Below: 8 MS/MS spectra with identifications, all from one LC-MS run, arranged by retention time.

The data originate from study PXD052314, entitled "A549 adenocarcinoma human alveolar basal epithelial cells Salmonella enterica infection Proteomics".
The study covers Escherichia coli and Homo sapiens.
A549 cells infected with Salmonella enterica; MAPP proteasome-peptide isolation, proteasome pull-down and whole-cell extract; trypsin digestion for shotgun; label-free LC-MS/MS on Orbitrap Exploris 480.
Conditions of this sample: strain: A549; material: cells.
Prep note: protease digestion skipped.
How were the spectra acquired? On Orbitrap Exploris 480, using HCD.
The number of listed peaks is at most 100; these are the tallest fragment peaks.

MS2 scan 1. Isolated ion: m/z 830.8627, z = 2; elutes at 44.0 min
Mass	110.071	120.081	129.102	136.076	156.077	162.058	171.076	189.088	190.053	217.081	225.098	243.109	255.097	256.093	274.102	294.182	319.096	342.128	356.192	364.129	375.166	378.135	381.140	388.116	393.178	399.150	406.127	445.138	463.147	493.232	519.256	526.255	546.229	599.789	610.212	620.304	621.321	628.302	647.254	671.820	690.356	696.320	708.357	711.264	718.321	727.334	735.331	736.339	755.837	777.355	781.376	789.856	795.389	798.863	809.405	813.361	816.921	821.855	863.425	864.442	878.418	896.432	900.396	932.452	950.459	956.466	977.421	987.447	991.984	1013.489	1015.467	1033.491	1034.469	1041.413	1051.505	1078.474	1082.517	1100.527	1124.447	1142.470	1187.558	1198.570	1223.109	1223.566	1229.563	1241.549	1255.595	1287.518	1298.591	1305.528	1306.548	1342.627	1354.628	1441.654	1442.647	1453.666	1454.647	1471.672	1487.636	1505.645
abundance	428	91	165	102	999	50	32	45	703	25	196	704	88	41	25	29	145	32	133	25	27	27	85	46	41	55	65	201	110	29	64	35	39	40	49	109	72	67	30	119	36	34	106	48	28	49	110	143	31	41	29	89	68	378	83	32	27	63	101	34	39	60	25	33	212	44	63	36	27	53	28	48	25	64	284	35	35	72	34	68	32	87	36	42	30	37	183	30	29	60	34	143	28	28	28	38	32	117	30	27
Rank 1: [Acetyl]-M[Oxidation]ESGFTSKDTYLSH
P(correct): 0.99
Elemental formula: C71H105N17O27S
Mass error: +1.3 ppm
Intensity explained: 81%
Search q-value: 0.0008
Protein match: Nicotinamide N-methyltransferase (NNMT, P40261)
Protein positions: 1-14
Fragment matches: 110.071 (H immonium), 120.081 (F immonium), 136.076 (Y immonium), 156.077 (y1), 162.058 (a1), 171.076 (internal TS-H2O), 189.088 (internal TS), 190.053 (b1), 217.081 (internal ES), 225.098 (y2-H2O), 243.109 (y2), 255.097 (b2-CH4SO), 256.093 (internal ESG-H2O), 274.102 (internal ESG), 319.096 (b2), 342.128 (b3-CH4SO), 356.192 (y3), 378.135 (a3), 388.116 (b3-H2O), 393.178 (internal SGFT), 399.150 (b4-CH4SO), 406.127 (b3), 445.138 (b4-H2O), 463.147 (b4), 493.232 (internal DTYL), 519.256 (y4), 526.255 (y9^2), 599.789 (y10^2), 610.212 (b5), 620.304 (y5), 628.302 (y11^2), 671.820 (y12^2), 711.264 (b6), 727.334 (y13-H2O^2), 735.331 (y6), 736.339 (y13^2), 798.863 (precursor-CH4SO^2), 821.855 (precursor-H2O^2), 863.425 (y7), 932.452 (y8-H2O), 950.459 (y8), 977.421 (b9-CH4SO), 1033.491 (y9-H2O), 1034.469 (y9-NH3), 1041.413 (b9), 1051.505 (y9), 1078.474 (b10-CH4SO), 1124.447 (b10-H2O), 1142.470 (b10), 1198.570 (y10), 1255.595 (y11), 1287.518 (b11-H2O), 1305.528 (b11), 1342.627 (y12), 1441.654 (b13-CH4SO), 1442.647 (b13-CH4SO M+1), 1453.666 (y13-H2O), 1454.647 (y13-NH3), 1471.672 (y13), 1487.636 (b13-H2O), 1505.645 (b13)

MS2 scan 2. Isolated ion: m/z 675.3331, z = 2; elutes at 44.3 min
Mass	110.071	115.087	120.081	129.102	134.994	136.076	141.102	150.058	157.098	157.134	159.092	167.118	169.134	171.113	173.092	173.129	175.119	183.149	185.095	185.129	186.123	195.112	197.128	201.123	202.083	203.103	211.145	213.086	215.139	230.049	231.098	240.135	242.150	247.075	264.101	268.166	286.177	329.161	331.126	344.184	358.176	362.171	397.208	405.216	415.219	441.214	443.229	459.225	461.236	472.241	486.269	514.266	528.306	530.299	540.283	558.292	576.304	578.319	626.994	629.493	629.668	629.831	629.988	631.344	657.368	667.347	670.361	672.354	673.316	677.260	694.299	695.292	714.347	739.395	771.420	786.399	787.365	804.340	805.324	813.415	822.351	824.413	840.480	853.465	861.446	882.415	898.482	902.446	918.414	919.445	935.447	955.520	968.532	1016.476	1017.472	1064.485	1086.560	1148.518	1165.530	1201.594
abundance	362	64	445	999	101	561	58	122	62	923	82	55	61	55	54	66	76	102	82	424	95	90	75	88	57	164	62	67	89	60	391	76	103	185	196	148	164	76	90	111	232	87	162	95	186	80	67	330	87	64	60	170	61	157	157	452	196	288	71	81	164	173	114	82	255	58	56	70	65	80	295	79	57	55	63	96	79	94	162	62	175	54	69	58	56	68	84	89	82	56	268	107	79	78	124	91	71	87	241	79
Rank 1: AITELQKNGMNM
P(correct): 0.99
Elemental formula: C55H96N16O19S2
Mass error: +2.8 ppm
Intensity explained: 30%
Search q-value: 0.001
Protein match: Protein MEMO1 (MEMO1, Q9Y316)
Protein positions: 255-266
Fragment matches: 150.058 (y1), 157.134 (a2), 167.118 (b2-H2O), 185.129 (b2), 247.075 (y2-NH3), 264.101 (y2), 268.166 (b3-H2O), 286.177 (b3), 344.184 (internal ITE), 397.208 (b4-H2O), 415.219 (b4), 472.241 (internal TELQ), 528.306 (b5), 694.299 (y6), 805.324 (y7-NH3), 822.351 (y7), 918.414 (y8-NH3), 935.447 (y8), 955.520 (b9), 1064.485 (y9), 1086.560 (b10), 1148.518 (y10-NH3), 1165.530 (y10)

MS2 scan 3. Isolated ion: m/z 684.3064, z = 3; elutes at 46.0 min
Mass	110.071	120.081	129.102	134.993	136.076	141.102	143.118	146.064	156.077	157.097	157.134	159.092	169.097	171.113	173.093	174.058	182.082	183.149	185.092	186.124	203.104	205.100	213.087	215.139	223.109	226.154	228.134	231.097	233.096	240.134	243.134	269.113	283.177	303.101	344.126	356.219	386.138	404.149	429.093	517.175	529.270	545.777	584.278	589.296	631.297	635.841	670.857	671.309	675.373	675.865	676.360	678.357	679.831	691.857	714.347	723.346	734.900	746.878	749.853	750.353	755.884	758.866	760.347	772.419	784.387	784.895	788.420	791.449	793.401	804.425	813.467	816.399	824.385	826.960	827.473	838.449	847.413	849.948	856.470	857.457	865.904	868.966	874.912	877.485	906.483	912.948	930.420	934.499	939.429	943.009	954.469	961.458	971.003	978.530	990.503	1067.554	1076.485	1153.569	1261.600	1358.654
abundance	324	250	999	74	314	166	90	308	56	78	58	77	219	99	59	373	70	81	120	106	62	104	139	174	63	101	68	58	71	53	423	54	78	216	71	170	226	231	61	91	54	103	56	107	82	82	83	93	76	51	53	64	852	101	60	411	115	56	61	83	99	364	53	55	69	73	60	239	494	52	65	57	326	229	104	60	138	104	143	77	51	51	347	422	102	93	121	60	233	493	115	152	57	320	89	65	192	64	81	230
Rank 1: [Acetyl]-METMASPGKDNYRMKSY
P(correct): 0.99
Elemental formula: C86H135N23O29S3
Mass error: +0.8 ppm
Intensity explained: 37%
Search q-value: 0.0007
Protein match: Importin subunit alpha-7 (KPNA6, O60684)
Protein positions: 1-17
Fragment matches: 136.076 (Y immonium), 146.064 (a1), 174.058 (b1), 182.082 (y1), 269.113 (y2), 283.177 (internal PGK), 303.101 (b2), 386.138 (b3-H2O), 404.149 (b3), 517.175 (b4-H2O), 679.831 (y11^2), 714.347 (y12-H2O^2), 723.346 (y12^2), 749.853 (y13-H2O^2), 750.353 (y13-NH3^2), 758.866 (y13^2), 824.385 (y14^2), 847.413 (y6), 865.904 (y15-H2O^2), 874.912 (y15^2), 930.420 (y16-H2O^2), 939.429 (y16^2), 961.458 (y7), 1076.485 (y8), 1261.600 (y10), 1358.654 (y11)

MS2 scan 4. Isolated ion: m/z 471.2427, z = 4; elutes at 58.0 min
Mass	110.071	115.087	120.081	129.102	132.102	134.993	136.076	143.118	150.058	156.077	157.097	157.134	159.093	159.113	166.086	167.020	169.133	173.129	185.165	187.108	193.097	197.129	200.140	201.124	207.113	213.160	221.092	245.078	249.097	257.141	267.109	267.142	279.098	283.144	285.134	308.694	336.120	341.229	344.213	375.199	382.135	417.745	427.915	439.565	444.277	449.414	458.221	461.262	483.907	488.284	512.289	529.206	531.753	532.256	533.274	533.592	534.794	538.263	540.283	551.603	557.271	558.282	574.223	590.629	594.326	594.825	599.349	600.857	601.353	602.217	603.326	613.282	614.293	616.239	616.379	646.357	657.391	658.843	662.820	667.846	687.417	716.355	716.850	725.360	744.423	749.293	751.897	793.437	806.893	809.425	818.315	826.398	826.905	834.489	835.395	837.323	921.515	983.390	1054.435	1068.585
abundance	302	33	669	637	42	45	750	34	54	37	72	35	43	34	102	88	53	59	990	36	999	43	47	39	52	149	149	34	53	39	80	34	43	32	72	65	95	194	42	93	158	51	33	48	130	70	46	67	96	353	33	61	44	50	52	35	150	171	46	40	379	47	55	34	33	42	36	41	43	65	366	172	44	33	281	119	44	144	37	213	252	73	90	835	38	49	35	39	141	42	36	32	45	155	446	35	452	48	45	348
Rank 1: LVGYDEHFSFAKLREA
P(correct): 0.99
Elemental formula: C87H128N22O25
Mass error: -0.2 ppm
Intensity explained: 79%
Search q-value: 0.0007
Protein match: Chronophin (PDXP, Q96GD0)
Protein positions: 147-162
Fragment matches: 110.071 (H immonium), 120.081 (F immonium), 129.102 (internal VG-CO), 136.076 (Y immonium), 157.097 (internal VG), 185.165 (a2), 193.097 (internal GY-CO), 200.140 (internal AK), 213.160 (b2), 221.092 (internal GY), 245.078 (internal DE), 249.097 (internal EH-H2O), 257.141 (internal HF-CO), 267.109 (internal EH), 279.098 (internal YD), 285.134 (internal HF), 308.694 (y5^2), 336.120 (internal GYD), 344.213 (y6^2), 375.199 (y3), 382.135 (internal DEH), 417.745 (y7^2), 461.262 (y8^2), 483.907 (y12^3), 488.284 (y4), 529.206 (internal DEHF), 534.794 (y9^2), 538.263 (y13^3), 557.271 (y14^3), 599.349 (y5-NH3), 603.326 (y10^2), 616.379 (y5), 658.843 (y11-H2O^2), 667.846 (y11^2), 687.417 (y6), 716.355 (y12-H2O^2), 716.850 (y12-NH3^2), 725.360 (y12^2), 806.893 (y13^2), 826.398 (y14-H2O^2), 826.905 (y14-H2O^2 M+1), 834.489 (y7), 835.395 (y14^2), 921.515 (y8), 1068.585 (y9)

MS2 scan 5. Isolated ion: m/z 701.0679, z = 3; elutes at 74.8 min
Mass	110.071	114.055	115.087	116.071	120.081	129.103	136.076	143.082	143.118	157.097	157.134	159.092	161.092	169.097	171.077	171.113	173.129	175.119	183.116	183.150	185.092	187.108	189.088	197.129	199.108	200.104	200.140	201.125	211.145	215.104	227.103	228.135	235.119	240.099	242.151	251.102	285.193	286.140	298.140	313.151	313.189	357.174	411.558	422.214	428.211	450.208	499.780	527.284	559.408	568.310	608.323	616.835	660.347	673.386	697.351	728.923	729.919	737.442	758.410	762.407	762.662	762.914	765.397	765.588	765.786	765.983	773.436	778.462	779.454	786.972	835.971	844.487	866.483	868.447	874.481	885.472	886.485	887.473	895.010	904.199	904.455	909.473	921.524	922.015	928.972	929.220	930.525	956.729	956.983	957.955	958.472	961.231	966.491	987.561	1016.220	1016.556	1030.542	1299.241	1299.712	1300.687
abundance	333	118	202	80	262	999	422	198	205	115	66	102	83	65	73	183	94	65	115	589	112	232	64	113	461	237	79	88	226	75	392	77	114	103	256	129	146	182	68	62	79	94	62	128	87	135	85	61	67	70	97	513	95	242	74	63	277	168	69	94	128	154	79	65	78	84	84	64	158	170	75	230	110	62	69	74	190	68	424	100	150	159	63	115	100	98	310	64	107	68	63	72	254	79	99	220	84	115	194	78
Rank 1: AGLATDVQTVAQRLKFRLN
P(correct): 0.90
Elemental formula: C92H157N29O27
Mass error: +0.7 ppm
Intensity explained: 17%
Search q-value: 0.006
Protein match: Proteasome subunit beta type-3 (PSMB3, P49720)
Protein positions: 54-72
Fragment matches: 120.081 (F immonium), 228.135 (y2-H2O), 242.151 (b3), 285.193 (a4), 313.189 (b4), 728.923 (y12-NH3^2), 737.442 (y12^2), 778.462 (y13-NH3^2), 786.972 (y13^2), 835.971 (y14-NH3^2), 844.487 (y14^2), 895.010 (y15^2), 921.524 (y16-H2O^2), 922.015 (y16-NH3^2), 930.525 (y16^2)

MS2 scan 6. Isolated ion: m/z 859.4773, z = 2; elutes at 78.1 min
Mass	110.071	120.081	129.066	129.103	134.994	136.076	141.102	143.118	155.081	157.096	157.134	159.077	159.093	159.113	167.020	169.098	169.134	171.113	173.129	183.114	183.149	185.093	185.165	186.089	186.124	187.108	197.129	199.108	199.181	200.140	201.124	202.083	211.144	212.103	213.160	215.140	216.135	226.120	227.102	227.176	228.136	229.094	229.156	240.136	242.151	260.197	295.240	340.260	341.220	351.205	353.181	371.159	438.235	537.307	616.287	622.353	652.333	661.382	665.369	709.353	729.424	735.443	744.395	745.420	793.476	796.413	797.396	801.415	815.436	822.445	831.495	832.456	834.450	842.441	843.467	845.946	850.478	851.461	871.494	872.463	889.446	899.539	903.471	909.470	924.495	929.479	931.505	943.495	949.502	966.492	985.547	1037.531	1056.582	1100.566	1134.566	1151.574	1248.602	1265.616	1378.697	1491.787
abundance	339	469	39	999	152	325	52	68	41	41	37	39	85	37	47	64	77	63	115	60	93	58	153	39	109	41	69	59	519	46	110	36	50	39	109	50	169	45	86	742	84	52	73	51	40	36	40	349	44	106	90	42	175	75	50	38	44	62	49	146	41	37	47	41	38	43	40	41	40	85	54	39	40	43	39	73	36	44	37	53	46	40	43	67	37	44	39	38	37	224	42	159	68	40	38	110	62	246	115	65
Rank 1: LLLINNAGSLGDVSKGF
P(correct): 0.99
Elemental formula: C77H128N20O24
Mass error: -0.6 ppm
Intensity explained: 39%
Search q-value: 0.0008
Protein match: Sepiapterin reductase (SPR, P35270)
Protein positions: 95-111
Fragment matches: 120.081 (F immonium), 199.181 (a2), 227.176 (b2), 340.260 (b3), 341.220 (internal LIN), 351.205 (y3), 438.235 (y4), 537.307 (y5), 652.333 (y6), 709.353 (y7), 735.443 (b7-NH3), 822.445 (y8), 850.478 (precursor-H2O^2), 909.470 (y9), 966.492 (y10), 1037.531 (y11), 1151.574 (y12), 1248.602 (y13-NH3), 1265.616 (y13), 1378.697 (y14), 1491.787 (y15)

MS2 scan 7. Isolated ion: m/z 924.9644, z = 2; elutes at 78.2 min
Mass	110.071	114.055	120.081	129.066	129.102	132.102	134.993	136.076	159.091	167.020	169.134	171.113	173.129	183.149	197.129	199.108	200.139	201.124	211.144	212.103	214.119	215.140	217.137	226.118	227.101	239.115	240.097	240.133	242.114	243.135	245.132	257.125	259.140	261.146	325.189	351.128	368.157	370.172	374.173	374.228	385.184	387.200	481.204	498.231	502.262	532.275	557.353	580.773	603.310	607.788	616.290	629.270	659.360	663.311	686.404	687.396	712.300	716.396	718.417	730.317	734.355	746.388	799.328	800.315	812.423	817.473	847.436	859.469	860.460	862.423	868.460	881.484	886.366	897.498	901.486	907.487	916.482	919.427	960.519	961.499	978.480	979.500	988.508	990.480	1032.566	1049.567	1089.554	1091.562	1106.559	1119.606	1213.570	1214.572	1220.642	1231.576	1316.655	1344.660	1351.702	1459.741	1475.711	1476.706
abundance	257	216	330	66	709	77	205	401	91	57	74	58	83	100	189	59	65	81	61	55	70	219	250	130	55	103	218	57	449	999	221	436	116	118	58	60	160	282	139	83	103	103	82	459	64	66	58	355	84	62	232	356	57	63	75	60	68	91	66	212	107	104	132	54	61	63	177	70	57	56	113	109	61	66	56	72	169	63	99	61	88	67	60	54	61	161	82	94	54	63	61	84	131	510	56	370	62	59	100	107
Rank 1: [Acetyl]-AQQQMTSSQKALMLEL
P(correct): 0.99
Elemental formula: C77H133N21O27S2
Mass error: +1.1 ppm
Intensity explained: 49%
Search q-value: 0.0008
Protein match: Ubiquitin-conjugating enzyme E2 R2 (UBE2R2, Q712K3)
Protein positions: 2-17
Fragment matches: 114.055 (b1), 132.102 (y1), 200.139 (internal KA), 214.119 (a2), 217.137 (internal LM-CO), 242.114 (b2), 243.135 (y2-H2O), 245.132 (internal LM), 257.125 (internal QQ), 261.146 (y2), 370.172 (b3), 374.173 (internal MLE), 374.228 (y3), 385.184 (internal QQQ), 481.204 (b4-NH3), 498.231 (b4), 580.773 (b10^2), 616.290 (b11^2), 629.270 (b5), 712.300 (b6-H2O), 730.317 (b6), 800.315 (b7-NH3), 886.366 (b8-H2O), 1032.566 (y9), 1119.606 (y10), 1213.570 (b11-H2O), 1214.572 (b11-H2O M+1), 1220.642 (y11), 1231.576 (b11), 1316.655 (a12), 1344.660 (b12), 1351.702 (y12), 1475.711 (b13), 1476.706 (b13 M+1)

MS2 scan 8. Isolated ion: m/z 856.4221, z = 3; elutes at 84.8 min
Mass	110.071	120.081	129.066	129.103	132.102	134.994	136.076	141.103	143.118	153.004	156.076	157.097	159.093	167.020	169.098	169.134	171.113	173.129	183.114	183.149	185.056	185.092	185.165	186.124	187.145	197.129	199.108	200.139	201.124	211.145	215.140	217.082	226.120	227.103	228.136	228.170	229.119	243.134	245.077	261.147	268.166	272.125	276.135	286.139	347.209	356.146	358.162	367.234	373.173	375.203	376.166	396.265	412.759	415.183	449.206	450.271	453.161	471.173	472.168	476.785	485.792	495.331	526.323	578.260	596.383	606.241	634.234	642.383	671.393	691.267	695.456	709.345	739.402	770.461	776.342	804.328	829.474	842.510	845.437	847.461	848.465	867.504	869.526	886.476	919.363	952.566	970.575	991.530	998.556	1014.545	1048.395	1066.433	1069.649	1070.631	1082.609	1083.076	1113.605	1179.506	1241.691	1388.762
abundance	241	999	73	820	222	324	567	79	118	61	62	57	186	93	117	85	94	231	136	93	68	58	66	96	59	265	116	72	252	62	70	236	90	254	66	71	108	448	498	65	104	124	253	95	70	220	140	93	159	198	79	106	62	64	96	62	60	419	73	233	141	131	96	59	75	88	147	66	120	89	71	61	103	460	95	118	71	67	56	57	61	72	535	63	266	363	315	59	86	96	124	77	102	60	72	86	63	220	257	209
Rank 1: GAFVKPAVVTVGDFPEEDYGLDEI
P(correct): 0.99
Elemental formula: C118H175N25O39
Mass error: -1.3 ppm
Intensity explained: 49%
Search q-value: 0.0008
Protein match: Tubulin-folding cofactor B (TBCB, Q99426)
Protein positions: 221-244
Fragment matches: 120.081 (F immonium), 129.066 (b2), 132.102 (y1), 136.076 (Y immonium), 243.134 (y2-H2O), 261.147 (y2), 268.166 (internal PAV), 272.125 (internal VGD), 276.135 (b3), 286.139 (internal GLD), 347.209 (a4), 356.146 (internal PEE), 358.162 (y3-H2O), 367.234 (internal PAVV), 373.173 (internal TVGD), 375.203 (b4), 376.166 (y3), 415.183 (internal GLDE), 449.206 (internal DYGL), 471.173 (internal PEED), 476.785 (b10-H2O^2), 485.792 (b10^2), 526.323 (b11-H2O^2), 634.234 (internal PEEDY), 671.393 (b7), 709.345 (y6), 770.461 (b8), 869.526 (b9), 952.566 (b10-H2O), 970.575 (b10), 1069.649 (b11), 1179.506 (y10), 1241.691 (b13), 1388.762 (b14)